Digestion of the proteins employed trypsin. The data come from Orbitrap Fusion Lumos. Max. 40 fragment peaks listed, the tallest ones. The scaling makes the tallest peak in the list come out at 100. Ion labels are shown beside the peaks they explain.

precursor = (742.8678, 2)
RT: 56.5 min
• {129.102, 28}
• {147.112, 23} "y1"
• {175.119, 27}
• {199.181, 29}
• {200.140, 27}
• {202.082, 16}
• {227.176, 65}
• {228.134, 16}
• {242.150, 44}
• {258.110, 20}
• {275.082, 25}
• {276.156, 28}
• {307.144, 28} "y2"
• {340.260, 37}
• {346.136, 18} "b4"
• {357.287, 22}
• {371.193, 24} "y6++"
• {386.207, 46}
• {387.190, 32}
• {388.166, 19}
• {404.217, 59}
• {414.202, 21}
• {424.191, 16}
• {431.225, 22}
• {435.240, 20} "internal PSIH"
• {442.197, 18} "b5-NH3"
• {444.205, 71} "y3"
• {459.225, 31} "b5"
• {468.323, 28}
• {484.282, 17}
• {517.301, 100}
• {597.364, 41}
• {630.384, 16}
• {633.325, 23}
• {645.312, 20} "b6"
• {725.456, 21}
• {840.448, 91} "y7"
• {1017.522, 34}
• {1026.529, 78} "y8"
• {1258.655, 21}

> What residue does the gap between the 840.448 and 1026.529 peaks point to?
Here the gap is 186.081, a match for tryptophan (W) with its residue mass of 186.079.

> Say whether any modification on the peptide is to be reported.
Yes, this peptide has carbamidomethylation on C12.

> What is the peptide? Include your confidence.
1) GSSNLWVPSIHC[Carbamidomethyl]K [firm]

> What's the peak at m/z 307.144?
m/z 307.144, ion y2, the last 2 residues (CK), charge 1+.